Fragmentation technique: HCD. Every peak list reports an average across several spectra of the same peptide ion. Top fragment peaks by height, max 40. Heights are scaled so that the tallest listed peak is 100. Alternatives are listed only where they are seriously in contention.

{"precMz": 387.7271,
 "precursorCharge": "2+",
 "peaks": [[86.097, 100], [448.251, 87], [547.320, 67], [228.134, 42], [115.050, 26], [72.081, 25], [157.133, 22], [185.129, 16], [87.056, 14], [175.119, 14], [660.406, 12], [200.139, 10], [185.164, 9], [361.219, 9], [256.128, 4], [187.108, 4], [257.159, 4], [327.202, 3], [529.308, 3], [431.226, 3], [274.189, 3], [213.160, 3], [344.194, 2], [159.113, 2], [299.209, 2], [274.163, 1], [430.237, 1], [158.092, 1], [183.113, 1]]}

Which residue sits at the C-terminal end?
Arginine, symbol R.

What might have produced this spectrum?
NIVSSVR - 0.99

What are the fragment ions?
72.081: imm(V) | 86.097: imm(L/I) | 87.056: a1 | 158.092: y1-17 | 159.113: VS-28 internal | 175.119: y1 | 185.164: IV-28 internal | 187.108: VS internal | 200.139: a2 | 213.160: IV internal | 228.134: b2 | 257.159: y2-17 | 274.163: y5^2 | 274.189: y2 | 299.209: a3 | 327.202: b3 | 344.194: y3-17 | 361.219: y3 | 430.237: y4-18 | 431.226: y4-17 | 448.251: y4 | 529.308: y5-18 | 547.320: y5 | 660.406: y6

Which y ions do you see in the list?
y1, y2, y3, y4, y5 and y6.

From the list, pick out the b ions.
b2 and b3.

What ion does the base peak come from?
At m/z 86.097 the ion is imm(L/I), which denotes the immonium ion of leucine or isoleucine.

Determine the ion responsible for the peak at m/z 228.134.
m/z 228.134, ion b2, the first 2 residues (NI), charge 1+.